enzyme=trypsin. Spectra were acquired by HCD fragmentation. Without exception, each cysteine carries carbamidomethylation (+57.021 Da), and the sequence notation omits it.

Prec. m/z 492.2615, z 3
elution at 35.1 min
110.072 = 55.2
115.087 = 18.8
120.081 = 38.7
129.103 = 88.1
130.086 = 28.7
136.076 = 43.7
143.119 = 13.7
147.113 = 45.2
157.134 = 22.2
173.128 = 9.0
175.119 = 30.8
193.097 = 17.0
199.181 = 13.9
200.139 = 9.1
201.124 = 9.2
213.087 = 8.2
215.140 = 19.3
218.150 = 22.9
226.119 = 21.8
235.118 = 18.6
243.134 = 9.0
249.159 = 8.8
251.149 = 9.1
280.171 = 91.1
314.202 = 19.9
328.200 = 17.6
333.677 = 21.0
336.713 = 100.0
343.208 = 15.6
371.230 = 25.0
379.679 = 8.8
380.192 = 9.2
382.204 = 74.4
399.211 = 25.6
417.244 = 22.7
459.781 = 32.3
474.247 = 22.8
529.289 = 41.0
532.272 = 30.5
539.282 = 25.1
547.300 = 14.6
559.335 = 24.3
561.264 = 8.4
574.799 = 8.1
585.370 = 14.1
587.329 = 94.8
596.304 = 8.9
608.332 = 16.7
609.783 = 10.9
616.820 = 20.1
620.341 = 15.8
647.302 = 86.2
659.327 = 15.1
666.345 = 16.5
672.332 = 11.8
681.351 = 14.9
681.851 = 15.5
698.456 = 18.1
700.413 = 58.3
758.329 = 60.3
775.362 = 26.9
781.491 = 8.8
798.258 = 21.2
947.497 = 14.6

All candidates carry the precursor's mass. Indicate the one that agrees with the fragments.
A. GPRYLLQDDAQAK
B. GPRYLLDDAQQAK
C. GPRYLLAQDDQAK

Answer: A, GPRYLLQDDAQAK.

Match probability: 99%
Peak identities:
- b5, 587.329
- y1-H2O, 129.103
- y6, 647.302
- y7-NH3, 758.329
- b6, 700.413
- y1, 147.113
- imm Y, 136.076
- y5, 532.272
- y1-NH3, 130.086
- y7, 775.362
- a5, 559.335
- y2, 218.150
- b4, 474.247
- y4, 417.244
- y3-H2O, 328.200
- y2-NH3, 201.124
- y2-H2O, 200.139